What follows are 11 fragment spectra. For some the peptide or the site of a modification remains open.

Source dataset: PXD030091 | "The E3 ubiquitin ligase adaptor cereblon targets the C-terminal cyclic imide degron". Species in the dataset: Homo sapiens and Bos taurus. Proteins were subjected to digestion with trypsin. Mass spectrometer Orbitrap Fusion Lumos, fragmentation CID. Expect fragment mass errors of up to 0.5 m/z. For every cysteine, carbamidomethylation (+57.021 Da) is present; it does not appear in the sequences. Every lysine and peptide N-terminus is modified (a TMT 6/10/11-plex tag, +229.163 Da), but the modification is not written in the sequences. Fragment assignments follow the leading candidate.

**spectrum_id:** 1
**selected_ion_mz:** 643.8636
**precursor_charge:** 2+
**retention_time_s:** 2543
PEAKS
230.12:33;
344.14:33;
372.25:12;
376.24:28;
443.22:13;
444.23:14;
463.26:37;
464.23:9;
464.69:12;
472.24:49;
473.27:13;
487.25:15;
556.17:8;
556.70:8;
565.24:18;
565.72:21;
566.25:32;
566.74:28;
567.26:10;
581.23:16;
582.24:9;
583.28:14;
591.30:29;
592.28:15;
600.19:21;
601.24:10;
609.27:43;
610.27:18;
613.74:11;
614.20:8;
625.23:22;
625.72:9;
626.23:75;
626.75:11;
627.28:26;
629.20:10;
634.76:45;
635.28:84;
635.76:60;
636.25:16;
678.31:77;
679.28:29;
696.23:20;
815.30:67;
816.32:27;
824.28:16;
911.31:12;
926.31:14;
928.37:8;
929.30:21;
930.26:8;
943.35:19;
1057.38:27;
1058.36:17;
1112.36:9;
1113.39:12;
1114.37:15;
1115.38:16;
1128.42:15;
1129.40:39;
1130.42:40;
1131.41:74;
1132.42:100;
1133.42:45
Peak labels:
y1 376.24
y2 463.26
y4 678.31
y5 815.30
y6 943.35
b1 344.14
b2 472.24
b3 609.27
b4 696.23
b5 824.28
b6 911.31
a2 444.23
a3 581.23
y3 or b3-H2O 591.30
parent-H2O(2+) 635.28
parent-NH3(2+) 635.76
y2+i 464.23
b2+i 473.27
b3+i 610.27
y5+i 816.32
Peptide call: NQHSQSK
Conf.: near certain
PTMs: only the fixed ones
Precursor error: -1.4 ppm
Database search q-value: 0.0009
Taxon: Homo sapiens
Residues whose order the peaks leave open: none

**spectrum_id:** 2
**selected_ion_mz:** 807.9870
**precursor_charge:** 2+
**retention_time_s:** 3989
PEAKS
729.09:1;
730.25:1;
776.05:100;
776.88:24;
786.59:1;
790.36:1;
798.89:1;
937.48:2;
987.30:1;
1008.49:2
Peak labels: no assignments
Peptide call: M(+15.99)MVAGFKK
Conf.: toss-up
Not ruled out: MM(+15.99)VAGFKK - long shot
The peaks do not settle the modification site.

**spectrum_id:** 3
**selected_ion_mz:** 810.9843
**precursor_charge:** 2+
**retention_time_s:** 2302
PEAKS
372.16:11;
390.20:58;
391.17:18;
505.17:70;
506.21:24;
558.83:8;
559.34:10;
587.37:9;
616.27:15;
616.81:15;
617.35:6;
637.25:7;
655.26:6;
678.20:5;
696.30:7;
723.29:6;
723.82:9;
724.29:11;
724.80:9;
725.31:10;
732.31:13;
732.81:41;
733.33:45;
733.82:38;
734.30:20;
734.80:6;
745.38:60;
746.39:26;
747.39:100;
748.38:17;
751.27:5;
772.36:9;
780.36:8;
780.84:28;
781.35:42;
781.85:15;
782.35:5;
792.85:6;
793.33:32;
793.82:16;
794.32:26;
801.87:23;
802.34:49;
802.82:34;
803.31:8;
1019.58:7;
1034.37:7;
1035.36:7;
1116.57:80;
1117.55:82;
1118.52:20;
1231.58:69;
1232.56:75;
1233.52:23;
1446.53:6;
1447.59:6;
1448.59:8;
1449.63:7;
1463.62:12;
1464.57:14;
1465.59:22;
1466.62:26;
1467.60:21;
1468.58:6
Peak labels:
y3 390.20
y4 505.17
y7 1034.37
b1 587.37
b4 1116.57
b4(2+) 558.83
b5 1231.58
b5(2+) 616.27
b7 1446.53
b7(2+) 723.82
y3-H2O 372.16
a1 559.34
parent-H2O(2+) 802.34
parent-NH3(2+) 802.82
y3+i 391.17
y4+i 506.21
b7+i 1447.59
Peptide call: KKGDDQSR
Conf.: very likely
PTMs: only the fixed ones
Precursor error: -1.4 ppm
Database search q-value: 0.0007
Residues whose order the peaks leave open: K2-D4, Q6-S7

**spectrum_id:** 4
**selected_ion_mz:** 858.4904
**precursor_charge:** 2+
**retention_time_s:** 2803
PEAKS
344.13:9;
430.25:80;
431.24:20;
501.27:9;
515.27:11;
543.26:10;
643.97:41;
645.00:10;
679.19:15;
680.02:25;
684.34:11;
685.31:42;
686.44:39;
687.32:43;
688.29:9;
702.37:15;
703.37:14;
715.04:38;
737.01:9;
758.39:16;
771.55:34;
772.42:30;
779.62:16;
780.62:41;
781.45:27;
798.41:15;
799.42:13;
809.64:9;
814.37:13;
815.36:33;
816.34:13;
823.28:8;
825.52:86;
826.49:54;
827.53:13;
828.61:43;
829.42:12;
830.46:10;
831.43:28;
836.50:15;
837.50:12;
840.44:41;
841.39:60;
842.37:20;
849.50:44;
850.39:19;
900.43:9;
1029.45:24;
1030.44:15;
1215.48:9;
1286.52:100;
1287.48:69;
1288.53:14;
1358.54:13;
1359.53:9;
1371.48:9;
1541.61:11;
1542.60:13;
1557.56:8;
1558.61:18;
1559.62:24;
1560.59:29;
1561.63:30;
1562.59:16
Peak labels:
y4 430.25
y7 687.32
y7(2+) 344.13
y8 816.34
y11(2+) 680.02
b4 900.43
b5 1029.45
b8 1286.52
b8(2+) 643.97
b10(2+) 715.04
b11(2+) 771.55
parent-H2O(2+) 849.50
y4+i 431.24
y7+i 688.29
b5+i 1030.44
b8+i 1287.48
Peptide call: QGKQEAADAALR
Conf.: near certain
PTMs: only the fixed ones
Precursor error: -4.0 ppm
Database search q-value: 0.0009
Residues whose order the peaks leave open: G2-Q4, A6-D8

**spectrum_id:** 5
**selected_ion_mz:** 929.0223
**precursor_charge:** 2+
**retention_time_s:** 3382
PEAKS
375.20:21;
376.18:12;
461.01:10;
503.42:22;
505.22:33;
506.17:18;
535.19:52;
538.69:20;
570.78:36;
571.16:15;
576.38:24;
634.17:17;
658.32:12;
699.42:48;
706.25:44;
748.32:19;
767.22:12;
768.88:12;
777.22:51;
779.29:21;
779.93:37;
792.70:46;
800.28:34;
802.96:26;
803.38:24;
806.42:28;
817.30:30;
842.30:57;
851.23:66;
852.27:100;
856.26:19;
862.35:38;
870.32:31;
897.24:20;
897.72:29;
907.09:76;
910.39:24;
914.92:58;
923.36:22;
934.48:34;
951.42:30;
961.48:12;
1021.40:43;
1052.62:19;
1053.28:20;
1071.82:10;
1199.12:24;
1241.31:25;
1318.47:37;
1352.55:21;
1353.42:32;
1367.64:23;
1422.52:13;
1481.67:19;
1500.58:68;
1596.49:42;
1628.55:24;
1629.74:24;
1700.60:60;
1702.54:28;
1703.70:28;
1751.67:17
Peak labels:
y2 505.22
y3 634.17
y6 923.36
y7 1052.62
b2 658.32
b4 934.48
b5 1021.40
b8 1352.55
b9 1481.67
a3 777.22
Peptide call: AKFESMAEEK
Conf.: very likely
PTMs: only the fixed ones
Precursor error: -1.2 ppm
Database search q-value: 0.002
Residues whose order the peaks leave open: A1-K2, M6-A7

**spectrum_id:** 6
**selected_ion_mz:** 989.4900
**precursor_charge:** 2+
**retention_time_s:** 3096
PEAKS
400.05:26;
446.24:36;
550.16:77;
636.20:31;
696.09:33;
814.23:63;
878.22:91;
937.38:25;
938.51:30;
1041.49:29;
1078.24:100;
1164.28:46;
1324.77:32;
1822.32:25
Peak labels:
y3 550.16
y7 937.38
y9 1164.28
y10 1324.77
b4 814.23
b6 1041.49
y2-NH3 446.24
b3-H2O 636.20
Peptide call: CYTCQVSNSVSSK
Conf.: very likely
PTMs: only the fixed ones
Precursor error: -2.4 ppm
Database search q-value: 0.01
Taxon: Homo sapiens
Residues whose order the peaks leave open: C1-T3, Q5-V6, S7-V10, S11-K13

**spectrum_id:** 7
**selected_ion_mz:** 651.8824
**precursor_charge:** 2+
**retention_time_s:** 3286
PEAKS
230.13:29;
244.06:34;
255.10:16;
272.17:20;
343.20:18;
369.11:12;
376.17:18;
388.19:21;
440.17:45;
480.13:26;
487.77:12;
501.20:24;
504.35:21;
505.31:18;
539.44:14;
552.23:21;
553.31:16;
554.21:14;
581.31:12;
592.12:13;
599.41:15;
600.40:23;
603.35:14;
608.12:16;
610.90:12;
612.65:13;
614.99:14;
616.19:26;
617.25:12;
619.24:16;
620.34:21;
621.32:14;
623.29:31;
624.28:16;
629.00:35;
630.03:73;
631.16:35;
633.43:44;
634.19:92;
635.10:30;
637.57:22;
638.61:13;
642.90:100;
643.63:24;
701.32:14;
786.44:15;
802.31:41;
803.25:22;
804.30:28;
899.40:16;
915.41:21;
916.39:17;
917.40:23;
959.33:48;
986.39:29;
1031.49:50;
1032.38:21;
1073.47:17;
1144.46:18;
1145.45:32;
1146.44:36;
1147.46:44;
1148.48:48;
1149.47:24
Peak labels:
y2 272.17
y6 701.32
y7 802.31
y8 915.41
y9 986.39
b2 388.19
b3 501.20
b6 804.30
b7 917.40
b8 1031.49
y3-NH3 369.11
b6-H2O 786.44
b7-H2O 899.40
parent-H2O(2+) 642.90
y7+i 803.25
b8+i 1032.38
Peptide call: SAITTTINPR
Conf.: near certain
PTMs: only the fixed ones
Precursor error: -0.3 ppm
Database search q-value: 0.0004
Taxon: Homo sapiens
Residues whose order the peaks leave open: P9-R10

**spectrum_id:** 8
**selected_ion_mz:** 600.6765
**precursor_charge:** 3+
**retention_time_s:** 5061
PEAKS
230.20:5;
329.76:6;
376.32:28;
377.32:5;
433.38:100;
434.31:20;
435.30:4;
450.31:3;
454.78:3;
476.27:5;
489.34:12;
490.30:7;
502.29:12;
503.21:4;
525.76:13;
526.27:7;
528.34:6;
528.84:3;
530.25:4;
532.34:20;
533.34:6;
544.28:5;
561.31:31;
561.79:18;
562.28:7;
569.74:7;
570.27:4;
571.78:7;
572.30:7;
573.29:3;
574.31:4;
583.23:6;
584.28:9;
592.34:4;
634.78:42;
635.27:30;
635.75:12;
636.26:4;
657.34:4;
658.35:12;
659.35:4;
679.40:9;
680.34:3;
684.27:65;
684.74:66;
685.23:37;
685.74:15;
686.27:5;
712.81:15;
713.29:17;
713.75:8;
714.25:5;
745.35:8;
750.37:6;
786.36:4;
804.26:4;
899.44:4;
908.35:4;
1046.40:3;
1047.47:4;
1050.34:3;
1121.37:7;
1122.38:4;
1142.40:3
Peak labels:
y1 376.32
y2 433.38
y3 532.34
y4 679.40
y5 750.37
b5 804.26
b6(2+) 476.27
b7(2+) 525.76
b8(2+) 561.79
b9(2+) 634.78
b10(2+) 684.74
b11(2+) 713.29
b5-H2O 786.36
y1+i 377.32
y2+i 434.31
y4+i 680.34
Peptide call: TVMENFVAFVGK
Conf.: near certain
PTMs: only the fixed ones
Precursor error: +1.1 ppm
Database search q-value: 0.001
Taxon: Bos taurus
Residues whose order the peaks leave open: T1-N5

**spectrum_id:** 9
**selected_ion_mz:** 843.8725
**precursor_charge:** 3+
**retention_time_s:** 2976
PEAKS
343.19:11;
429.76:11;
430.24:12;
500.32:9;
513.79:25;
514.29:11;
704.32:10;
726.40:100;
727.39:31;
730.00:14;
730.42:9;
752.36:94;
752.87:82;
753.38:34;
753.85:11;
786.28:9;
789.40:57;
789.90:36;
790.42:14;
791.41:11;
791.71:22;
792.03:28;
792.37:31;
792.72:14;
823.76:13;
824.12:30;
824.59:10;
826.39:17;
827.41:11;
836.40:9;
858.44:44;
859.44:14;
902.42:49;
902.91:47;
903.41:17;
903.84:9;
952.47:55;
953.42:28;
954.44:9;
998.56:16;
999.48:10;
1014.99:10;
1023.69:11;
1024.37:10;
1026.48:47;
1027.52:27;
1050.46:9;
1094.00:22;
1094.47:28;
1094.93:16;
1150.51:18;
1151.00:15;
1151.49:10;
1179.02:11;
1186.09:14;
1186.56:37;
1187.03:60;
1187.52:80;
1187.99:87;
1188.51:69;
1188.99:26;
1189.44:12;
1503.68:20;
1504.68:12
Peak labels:
y4 726.40
y6 952.47
y8(2+) 704.32
y9 1503.68
y9(2+) 752.36
y11(2+) 836.40
y12(2+) 1014.99
y13(2+) 1050.46
y14(2+) 1094.47
y14(3+) 730.00
b1 343.19
b2 430.24
b4 858.44
b4(2+) 429.76
b6 1026.48
b6(2+) 513.79
b9(2+) 789.40
b11(2+) 902.42
a6 998.56
y4+i 727.39
b4+i 859.44
y6+i 953.42
b6+i 1027.52
y9+i 1504.68
Peptide call: LSAKPAPPKPEPKPR
Conf.: likely
Not ruled out: LSAKPAPPKPEPRPK - long shot
Different peptides fit this precursor.

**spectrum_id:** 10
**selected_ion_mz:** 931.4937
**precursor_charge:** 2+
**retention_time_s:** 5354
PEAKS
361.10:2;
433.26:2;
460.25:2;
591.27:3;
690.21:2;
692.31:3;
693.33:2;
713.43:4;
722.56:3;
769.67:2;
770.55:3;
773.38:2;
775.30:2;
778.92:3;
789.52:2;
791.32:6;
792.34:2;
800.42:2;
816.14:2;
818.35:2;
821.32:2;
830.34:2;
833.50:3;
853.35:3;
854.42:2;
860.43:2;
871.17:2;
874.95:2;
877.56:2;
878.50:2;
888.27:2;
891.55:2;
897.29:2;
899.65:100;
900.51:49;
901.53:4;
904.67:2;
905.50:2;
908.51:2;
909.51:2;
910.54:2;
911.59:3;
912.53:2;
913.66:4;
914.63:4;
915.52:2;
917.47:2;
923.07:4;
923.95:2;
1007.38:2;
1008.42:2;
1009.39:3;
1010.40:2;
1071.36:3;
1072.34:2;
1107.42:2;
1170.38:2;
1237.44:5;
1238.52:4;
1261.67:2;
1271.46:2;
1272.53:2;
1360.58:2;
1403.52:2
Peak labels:
y2 433.26
y4 693.33
y5 853.35
y7 1071.36
b1 361.10
b2 460.25
b3 591.27
b4 692.31
b5 791.32
b7 1009.39
b5-H2O 773.38
b5+i 792.34
b7+i 1010.40
y7+i 1072.34
Peptide call: MVMTVFACLM(+15.99)GK
Conf.: very likely
PTMs: oxidation on M10
Precursor error: -0.6 ppm
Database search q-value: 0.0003
Residues whose order the peaks leave open: F6-A7, L9-M10, G11-K12

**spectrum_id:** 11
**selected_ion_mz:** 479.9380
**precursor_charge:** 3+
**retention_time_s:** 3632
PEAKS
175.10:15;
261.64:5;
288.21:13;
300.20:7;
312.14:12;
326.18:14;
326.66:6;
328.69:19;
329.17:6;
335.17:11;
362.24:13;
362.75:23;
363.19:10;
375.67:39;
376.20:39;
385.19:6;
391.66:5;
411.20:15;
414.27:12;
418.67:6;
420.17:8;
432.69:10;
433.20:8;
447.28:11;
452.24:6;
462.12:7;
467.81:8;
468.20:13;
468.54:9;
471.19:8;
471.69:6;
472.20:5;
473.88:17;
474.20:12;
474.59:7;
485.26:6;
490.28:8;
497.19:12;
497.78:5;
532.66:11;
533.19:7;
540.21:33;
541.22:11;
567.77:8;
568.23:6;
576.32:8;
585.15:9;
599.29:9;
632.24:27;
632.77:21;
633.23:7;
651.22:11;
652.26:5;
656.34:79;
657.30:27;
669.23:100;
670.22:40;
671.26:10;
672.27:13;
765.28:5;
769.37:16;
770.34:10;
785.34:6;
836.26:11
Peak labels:
y1 175.10
y2 312.14
y3 411.20
y4 540.21
y5 669.23
y5(2+) 335.17
y6(2+) 391.66
y7(2+) 420.17
b2 414.27
b3 485.26
b4 599.29
b5 656.34
b5(2+) 328.69
b6 769.37
b6(2+) 385.19
b10(2+) 632.24
b6-H2O(2+) 376.20
parent-H2O(3+) 473.88
y4+i 541.22
b5+i 657.30
y5+i 670.22
b6+i 770.34
Peptide call: ALANGIEEVHR
Conf.: near certain
PTMs: only the fixed ones
Precursor error: -1.2 ppm
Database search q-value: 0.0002
Taxon: Homo sapiens
Residues whose order the peaks leave open: A1-L2